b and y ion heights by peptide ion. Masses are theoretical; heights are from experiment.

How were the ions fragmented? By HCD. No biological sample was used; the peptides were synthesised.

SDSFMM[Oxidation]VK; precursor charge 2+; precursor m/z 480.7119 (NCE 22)
BEGIN PEAKS
147.113		7 y1,
203.066		61 b2,
246.181		4 y2,
290.098		15 b3,
336.166		2 y5^2,
379.682		11 y6^2,
393.217		11 y3,
437.196		2 y7^2,
524.257		48 y4,
568.207		1 b5,
671.326		30 y5,
715.243		1 b6,
758.358		100 y6,
814.311		1 b7,
873.384		8 y7
END PEAKS

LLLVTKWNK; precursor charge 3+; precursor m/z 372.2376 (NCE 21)
BEGIN PEAKS
147.113		2 y1,
224.121		1 y3^2,
227.175		22 b2,
261.156		2 y2,
288.169		1 y4^2,
334.739		1 b6^2,
338.692		6 y5^2,
340.259		1 b3,
388.227		17 y6^2,
439.328		1 b4,
444.769		100 y7^2,
447.235		6 y3,
501.311		58 y8^2,
575.330		4 y4,
676.378		24 y5,
775.446		13 y6,
888.530		1 y7
END PEAKS

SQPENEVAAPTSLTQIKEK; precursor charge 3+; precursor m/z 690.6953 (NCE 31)
BEGIN PEAKS
147.113		6 y1,
216.098		100 b2,
276.155		7 y2,
313.151		2 b3,
404.250		16 y3,
430.266		2 y7^2,
442.193		9 b4,
473.782		3 y8^2,
517.334		8 y4,
572.832		45 y10^2,
608.351		9 y11^2,
643.869		11 y12^2,
645.393		11 y5,
685.279		3 b6,
693.404		7 y13^2,
746.441		27 y6,
757.925		2 y14^2,
814.946		14 y15^2,
859.525		8 y7,
879.468		8 y16^2,
926.421		10 b9,
927.994		68 y17^2,
946.557		14 y8,
1047.604		13 y9,
1144.657		90 y10,
1215.694		25 y11,
1286.731		31 y12,
1385.800		8 y13
END PEAKS